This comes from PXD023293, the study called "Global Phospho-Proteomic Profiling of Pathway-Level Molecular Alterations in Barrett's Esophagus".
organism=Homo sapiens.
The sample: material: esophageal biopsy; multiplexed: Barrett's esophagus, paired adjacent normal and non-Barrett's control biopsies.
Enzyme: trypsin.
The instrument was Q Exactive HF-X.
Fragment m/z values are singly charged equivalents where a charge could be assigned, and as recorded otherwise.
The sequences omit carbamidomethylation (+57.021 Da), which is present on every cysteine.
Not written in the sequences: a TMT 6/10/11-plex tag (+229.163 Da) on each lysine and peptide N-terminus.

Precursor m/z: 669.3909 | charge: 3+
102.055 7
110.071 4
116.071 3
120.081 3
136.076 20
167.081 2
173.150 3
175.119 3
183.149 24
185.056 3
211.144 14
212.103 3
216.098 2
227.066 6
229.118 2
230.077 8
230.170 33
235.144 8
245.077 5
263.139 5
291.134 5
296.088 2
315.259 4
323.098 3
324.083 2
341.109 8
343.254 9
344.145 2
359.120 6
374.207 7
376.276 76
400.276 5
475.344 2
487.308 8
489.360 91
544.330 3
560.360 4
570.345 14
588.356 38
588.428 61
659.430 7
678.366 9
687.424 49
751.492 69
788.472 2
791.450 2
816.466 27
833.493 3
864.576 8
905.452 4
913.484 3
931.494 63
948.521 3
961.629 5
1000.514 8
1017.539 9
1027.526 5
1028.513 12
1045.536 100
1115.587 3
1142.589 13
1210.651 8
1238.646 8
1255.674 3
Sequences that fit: {"IGSTVEDNPLYVLK": 0.99}
Chemical formula: C86[13C]8H154N18[15N]2O27; Mass error: +0.4 ppm; Share of listed intensity explained: 91%; Bonds covered: 13 of 13; Taxon: Homo sapiens; Residues the ladder does not order: none
Ion assignments: 102.055: imm E, 136.076: imm Y, 183.149: internal-PL-CO, 211.144: internal-PL, 212.103: internal-NP, 227.066: internal-ED-H2O, 229.118: internal-VE, 230.077: internal-DN, 230.170: cleaved tag, 235.144: internal-YV-CO, 245.077: internal-ED, 263.139: internal-YV, 315.259: a1+, 341.109: internal-EDN-H2O, 343.254: b1+, 344.145: internal-VED, 359.120: internal-EDN, 374.207: internal-PLY, 376.276: y1+, 400.276: b2+, 487.308: b3+, 489.360: y2+, 560.360: a4+, 570.345: b4-H2O+, 588.356: b4+, 588.428: y3+, 659.430: a5+, 687.424: b5+, 751.492: y4+, 788.472: a6+, 816.466: b6+, 864.576: y5+, 913.484: b7-H2O+, 931.494: b7+, 961.629: y6+, 1017.539: a8+, 1027.526: b8-H2O+, 1028.513: b8-NH3+, 1045.536: b8+, 1142.589: b9+, 1238.646: b10-NH3+, 1255.674: b10+